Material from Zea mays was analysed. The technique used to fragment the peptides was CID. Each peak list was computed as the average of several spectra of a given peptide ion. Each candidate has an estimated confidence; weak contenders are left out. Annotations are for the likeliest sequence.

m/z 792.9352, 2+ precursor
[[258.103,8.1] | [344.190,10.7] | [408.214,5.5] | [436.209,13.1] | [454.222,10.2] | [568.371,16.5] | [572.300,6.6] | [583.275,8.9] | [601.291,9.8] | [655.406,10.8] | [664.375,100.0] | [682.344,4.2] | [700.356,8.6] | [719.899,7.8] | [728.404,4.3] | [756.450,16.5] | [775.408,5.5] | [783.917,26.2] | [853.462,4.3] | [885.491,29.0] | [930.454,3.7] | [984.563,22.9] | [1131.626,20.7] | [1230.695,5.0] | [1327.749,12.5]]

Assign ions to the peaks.
mz,ion
568.371,y5
655.406,y6
756.450,y7
885.491,y8
984.563,y9
1131.626,y10
1230.695,y11
1327.749,y12
664.375,y12 2+
728.404,y13 2+
258.103,b2
454.222,b4
601.291,b5
700.356,b6
930.454,b8
436.209,b4-H2O
583.275,b5-H2O
682.344,b6-H2O
783.917,parent-H2O 2+
344.190,internal PVF
572.300,internal PVFVE

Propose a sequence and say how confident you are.
EQPVFVETSPVKPK
P(correct): 99%